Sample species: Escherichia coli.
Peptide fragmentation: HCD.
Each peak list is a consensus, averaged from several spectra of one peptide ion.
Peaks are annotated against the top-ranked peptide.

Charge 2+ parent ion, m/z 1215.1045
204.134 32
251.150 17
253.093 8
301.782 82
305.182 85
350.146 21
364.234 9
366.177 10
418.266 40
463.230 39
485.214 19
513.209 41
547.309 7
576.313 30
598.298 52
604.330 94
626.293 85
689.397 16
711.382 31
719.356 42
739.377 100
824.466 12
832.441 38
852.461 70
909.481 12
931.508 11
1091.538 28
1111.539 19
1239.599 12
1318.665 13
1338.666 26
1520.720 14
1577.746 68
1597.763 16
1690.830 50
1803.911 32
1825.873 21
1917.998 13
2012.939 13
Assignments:
y2 +GK	204.134
y3 +T	305.182
y4 +I	418.266
y5 +E	547.309
y6 +G	604.330
y7 +D	719.356
y8 +L	832.441
y9 +V	931.508
y10 +C(+57.02)	1091.538
y12 +QV	1318.665
y14 +SD	1520.720
y15 +G	1577.746
y16 +I	1690.830
y17 +I	1803.911
b4	513.209
b5 +L	626.293
b6 +I	739.377
b7 +I	852.461
b8 +G	909.481
b10 +SD	1111.539
b11 +Q	1239.599
b12 +V	1338.666
b14 +C(+57.02)V	1597.763
b16 +LD	1825.873
a4	485.214
a5	598.298
a6	711.382
a7	824.466
internal HL	251.150
internal DH	253.093
internal PDH	350.146
internal HLI	364.234
internal DHL	366.177
internal PDHL	463.230
internal PDHLI	576.313
internal PDHLII	689.397
Proposed sequence: YPDHLIIGSDQVC(+57.02)VLDGEITGK
Estimated confidence: confident, 99%
Modified residues: carbamidomethylation on C13; Elemental formula: C106H169N27O36S; Theoretical neutral mass: 2428.1944 Da; Taxon: Escherichia coli